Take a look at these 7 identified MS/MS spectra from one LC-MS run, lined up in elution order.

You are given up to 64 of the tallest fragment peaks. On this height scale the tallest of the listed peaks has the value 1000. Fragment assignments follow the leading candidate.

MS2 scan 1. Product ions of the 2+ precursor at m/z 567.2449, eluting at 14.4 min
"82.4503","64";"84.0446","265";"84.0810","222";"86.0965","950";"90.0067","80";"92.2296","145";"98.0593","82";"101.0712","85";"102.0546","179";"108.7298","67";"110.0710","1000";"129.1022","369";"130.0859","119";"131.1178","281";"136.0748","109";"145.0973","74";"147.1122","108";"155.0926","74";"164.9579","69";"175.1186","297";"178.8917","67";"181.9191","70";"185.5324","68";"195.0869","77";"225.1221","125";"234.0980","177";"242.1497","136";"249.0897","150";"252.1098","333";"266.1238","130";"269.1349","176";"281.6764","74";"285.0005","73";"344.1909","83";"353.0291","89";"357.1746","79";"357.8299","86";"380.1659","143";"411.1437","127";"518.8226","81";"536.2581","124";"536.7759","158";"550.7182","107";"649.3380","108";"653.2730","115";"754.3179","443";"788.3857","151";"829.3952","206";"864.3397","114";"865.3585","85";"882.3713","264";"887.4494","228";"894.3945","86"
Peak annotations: 110.07 is immonium H | 86.10 is immonium L/I | 754.32 is y6 | 252.11 is b3 | 175.12 is y1 | 84.04 is immonium E-H2O | 882.37 is y7 | 102.05 is immonium E | 234.10 is b3-H2O | 380.17 is b4 | 266.12 is internal HQ | 411.14 is y3 | 653.27 is y5 | 865.36 is y7-NH3 | 101.07 is immonium Q | 195.09 is internal GH
Plausible peptides: {"GGHQTLESC[+45.9877]R": "90%"}

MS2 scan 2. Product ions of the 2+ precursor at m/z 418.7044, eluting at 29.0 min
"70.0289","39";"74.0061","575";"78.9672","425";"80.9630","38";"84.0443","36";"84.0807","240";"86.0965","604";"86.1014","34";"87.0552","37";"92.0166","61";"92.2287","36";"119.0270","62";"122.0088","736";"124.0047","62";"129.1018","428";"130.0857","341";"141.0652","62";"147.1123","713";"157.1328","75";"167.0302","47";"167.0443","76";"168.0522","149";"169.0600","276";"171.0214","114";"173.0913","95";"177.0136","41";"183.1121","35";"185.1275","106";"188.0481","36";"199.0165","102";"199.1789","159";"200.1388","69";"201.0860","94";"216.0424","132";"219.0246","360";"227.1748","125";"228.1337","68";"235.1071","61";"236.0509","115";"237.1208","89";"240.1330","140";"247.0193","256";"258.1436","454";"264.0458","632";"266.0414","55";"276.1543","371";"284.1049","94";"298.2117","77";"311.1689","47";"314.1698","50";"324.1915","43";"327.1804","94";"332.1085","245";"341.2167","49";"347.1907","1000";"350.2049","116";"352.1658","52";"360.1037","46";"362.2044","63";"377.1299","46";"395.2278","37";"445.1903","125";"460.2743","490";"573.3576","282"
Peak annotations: 347.19 is y3 | 122.01 is a1 | 147.11 is y1 | 264.05 is b2 | 86.10 is immonium L/I | 460.27 is y4 | 258.14 is y2-H2O | 129.10 is y1-H2O | 276.15 is y2 | 130.09 is y1-NH3 | 573.36 is y5 | 247.02 is b2-NH3 | 84.08 is immonium K-NH3 | 199.18 is internal LL-CO | 227.17 is internal LL | 236.05 is a2 | 185.13 is internal LA | 173.09 is internal AE-CO | 201.09 is internal AE | 298.21 is internal LLA | 157.13 is internal LA-CO | 200.14 is internal NL-CO | 228.13 is internal NL | 314.17 is internal LAE | 341.22 is internal NLL | 377.13 is b3 | 360.10 is b3-NH3 | 87.06 is immonium N | 84.04 is immonium E-H2O
Plausible peptides: {"C[+45.9877]NLLAEK": "90%"}

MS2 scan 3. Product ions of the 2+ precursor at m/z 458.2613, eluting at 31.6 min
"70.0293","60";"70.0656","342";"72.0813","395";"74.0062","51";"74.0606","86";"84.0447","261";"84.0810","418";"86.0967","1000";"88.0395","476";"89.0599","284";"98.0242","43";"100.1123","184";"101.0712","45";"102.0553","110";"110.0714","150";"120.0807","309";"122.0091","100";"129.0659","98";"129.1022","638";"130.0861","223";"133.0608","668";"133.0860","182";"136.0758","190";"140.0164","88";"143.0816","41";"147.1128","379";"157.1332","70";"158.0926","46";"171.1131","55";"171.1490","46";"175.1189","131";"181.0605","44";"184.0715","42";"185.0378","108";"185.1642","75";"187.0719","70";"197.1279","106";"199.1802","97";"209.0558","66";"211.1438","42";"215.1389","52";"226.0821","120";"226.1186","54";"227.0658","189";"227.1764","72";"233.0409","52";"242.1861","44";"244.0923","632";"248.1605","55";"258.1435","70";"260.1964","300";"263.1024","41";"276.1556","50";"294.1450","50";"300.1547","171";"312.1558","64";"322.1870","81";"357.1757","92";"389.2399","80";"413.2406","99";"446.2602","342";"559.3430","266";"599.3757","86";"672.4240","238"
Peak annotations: 86.10 is immonium L/I | 129.10 is y1-H2O | 244.09 is b2 | 88.04 is a1 | 84.08 is immonium K-NH3 | 147.11 is y1 | 446.26 is y4 | 260.20 is y2 | 559.34 is y5 | 84.04 is immonium E-H2O | 672.42 is y6 | 130.09 is y1-NH3 | 227.07 is b2-NH3 | 300.15 is internal IGE | 226.08 is b2-H2O | 102.06 is immonium E | 413.24 is internal LIGE | 357.18 is b3 | 389.24 is y3 | 101.07 is immonium Q | 242.19 is y2-H2O
Plausible peptides: {"DQLIGELK": "99%"}

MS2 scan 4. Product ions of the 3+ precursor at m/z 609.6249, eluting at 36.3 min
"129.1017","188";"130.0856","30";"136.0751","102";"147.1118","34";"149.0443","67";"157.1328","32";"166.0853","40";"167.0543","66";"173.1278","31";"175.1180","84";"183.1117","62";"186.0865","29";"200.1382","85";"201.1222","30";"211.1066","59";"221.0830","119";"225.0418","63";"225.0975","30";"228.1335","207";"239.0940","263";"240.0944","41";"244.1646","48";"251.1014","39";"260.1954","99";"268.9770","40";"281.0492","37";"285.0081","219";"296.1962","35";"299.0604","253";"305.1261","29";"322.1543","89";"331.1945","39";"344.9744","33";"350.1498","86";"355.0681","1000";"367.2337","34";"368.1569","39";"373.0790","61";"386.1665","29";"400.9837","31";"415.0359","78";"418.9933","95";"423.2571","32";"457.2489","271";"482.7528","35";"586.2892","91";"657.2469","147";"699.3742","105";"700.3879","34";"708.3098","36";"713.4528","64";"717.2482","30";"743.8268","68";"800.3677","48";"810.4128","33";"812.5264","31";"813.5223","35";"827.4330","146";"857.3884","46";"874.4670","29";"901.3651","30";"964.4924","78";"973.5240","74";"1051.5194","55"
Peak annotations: 457.25 is y4 | 228.13 is b2 | 827.43 is y7 | 699.37 is y6 | 586.29 is y5 | 200.14 is a2 | 175.12 is y1 | 964.49 is y8 | 743.83 is y13++ | 211.11 is b2-NH3 | 1051.52 is y9 | 800.37 is y14++ | 857.39 is y15++ | 708.31 is y12++ | 482.75 is y8++ | 810.41 is y7-NH3
Plausible peptides: {"INLANC[+45.9877]TSHQIEPANR": "90%"}

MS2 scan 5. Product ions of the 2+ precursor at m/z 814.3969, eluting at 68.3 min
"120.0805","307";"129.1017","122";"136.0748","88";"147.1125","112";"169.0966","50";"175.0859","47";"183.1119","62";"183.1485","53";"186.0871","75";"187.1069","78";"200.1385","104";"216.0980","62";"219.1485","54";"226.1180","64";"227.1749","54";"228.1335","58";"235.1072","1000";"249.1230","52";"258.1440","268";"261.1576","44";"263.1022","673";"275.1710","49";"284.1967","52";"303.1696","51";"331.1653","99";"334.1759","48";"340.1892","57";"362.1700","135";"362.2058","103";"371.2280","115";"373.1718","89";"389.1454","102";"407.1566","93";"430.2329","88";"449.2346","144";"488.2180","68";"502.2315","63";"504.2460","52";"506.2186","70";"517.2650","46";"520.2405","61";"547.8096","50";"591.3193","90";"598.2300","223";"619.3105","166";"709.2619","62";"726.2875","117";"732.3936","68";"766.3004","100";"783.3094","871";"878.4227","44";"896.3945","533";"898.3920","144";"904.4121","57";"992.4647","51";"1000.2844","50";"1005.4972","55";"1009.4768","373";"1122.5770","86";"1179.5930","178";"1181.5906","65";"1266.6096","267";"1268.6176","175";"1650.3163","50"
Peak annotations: 235.11 is a2 | 783.31 is y7 | 263.10 is b2 | 896.39 is y8 | 1009.48 is y9 | 120.08 is immonium F | 258.14 is y2-NH3 | 598.23 is y5 | 1179.59 is y11 | 619.31 is b6 | 449.23 is y4 | 362.17 is b3 | 129.10 is y1-H2O | 726.29 is y6 | 371.23 is internal SGLL | 147.11 is y1 | 362.21 is y3 | 1122.58 is y10 | 187.11 is internal VS | 186.09 is internal GQ | 506.22 is b5 | 732.39 is b7 | 488.22 is b5-H2O | 216.10 is internal SQ | 709.26 is y6-NH3 | 227.17 is internal LL | 284.20 is internal GLL | 992.46 is y9-NH3 | 169.10 is internal VS-H2O | 275.17 is y2 | 334.18 is a3
Plausible peptides: {"DFVSGLLIGQC[+45.9877]SSQK": "90%"}

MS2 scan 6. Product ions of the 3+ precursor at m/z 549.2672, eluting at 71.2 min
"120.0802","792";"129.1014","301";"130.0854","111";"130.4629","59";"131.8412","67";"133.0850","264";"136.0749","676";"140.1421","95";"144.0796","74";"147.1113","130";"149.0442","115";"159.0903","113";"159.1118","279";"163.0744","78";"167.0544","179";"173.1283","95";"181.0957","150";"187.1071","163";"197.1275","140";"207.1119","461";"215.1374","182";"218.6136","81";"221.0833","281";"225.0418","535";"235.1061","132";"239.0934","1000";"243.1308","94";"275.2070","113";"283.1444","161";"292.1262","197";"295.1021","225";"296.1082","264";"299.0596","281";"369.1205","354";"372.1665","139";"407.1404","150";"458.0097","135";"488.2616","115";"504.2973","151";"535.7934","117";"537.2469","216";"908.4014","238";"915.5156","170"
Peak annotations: 120.08 is immonium F | 136.07 is immonium Y | 129.10 is y1-H2O | 159.11 is a2 | 296.11 is y2 | 908.40 is y7 | 537.25 is y4 | 187.11 is b2 | 407.14 is y3-NH3 | 147.11 is y1 | 130.09 is y1-NH3
Plausible peptides: {"VSFYQLSHFLQC[+45.9877]K": "90%"}

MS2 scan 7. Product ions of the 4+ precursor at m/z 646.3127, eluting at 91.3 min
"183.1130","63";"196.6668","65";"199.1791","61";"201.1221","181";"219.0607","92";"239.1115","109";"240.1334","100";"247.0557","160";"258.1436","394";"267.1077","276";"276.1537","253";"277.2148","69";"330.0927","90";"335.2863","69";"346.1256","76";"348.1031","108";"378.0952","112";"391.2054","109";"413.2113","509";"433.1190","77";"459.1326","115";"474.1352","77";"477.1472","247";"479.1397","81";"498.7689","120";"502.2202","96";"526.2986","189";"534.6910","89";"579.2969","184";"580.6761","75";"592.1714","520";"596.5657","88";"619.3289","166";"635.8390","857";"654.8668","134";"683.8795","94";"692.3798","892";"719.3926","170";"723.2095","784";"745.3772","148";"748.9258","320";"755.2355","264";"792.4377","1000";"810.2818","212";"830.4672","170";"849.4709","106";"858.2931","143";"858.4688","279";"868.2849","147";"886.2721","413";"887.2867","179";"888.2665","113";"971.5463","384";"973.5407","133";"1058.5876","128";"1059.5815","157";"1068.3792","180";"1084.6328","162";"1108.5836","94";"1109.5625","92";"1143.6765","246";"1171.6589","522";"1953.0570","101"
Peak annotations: 792.44 is y13++ | 692.38 is y11++ | 635.84 is y10++ | 723.21 is b6 | 592.17 is internal PC[+45.9877]TED | 413.21 is y3 | 886.27 is b7 | 258.14 is y2-H2O | 748.93 is y12++ | 267.11 is internal HE | 755.24 is internal PC[+45.9877]TEDY | 276.15 is y2 | 477.15 is internal PC[+45.9877]TE | 526.30 is y4 | 579.30 is y9++ | 201.12 is internal LS | 1068.38 is b9-H2O | 247.06 is internal PC[+45.9877] | 378.10 is b3 | 239.11 is internal HE-CO | 348.10 is internal PC[+45.9877]T | 219.06 is internal PC[+45.9877]-CO | 330.09 is internal PC[+45.9877]T-H2O | 479.14 is b4 | 183.11 is internal LS-H2O
Plausible peptides: {"MPC[+45.9877]TEDYLSLILNRLC[+45.9877]VLHEK": "90%"}

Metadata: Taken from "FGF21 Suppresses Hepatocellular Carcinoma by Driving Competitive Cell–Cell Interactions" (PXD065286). organism=Canis lupus familiaris. Sample details: strain: MDCK; material: cells; genotype: FLAG-tagged ASK1 stable expression with tetracycline-inducible Scrib shRNA; extract: biotin switch, anti-FLAG immunoprecipitation of ASK1, trypsin digest. enzyme=trypsin. The spectra were recorded on Q Exactive.